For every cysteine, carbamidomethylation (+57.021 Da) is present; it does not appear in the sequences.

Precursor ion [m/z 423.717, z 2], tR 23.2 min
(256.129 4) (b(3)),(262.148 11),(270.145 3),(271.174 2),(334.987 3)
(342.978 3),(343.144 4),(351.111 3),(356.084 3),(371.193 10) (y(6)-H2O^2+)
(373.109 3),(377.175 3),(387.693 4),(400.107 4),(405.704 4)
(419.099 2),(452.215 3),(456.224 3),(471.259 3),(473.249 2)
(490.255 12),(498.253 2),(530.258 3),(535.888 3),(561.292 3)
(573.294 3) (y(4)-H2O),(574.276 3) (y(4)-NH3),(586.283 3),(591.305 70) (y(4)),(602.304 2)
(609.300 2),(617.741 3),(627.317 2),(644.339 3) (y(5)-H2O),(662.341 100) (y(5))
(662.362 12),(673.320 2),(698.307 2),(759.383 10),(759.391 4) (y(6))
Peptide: SPAMERR
Confidence: likely, 65%

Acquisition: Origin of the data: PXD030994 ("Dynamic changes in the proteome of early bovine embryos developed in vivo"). The analysed material came from Bos taurus. The sample: strain: Holstein (donor dams); material: pooled embryos; setting: developed in vivo; time: blastocyst. The protease used was trypsin. Data were collected on timsTOF Pro.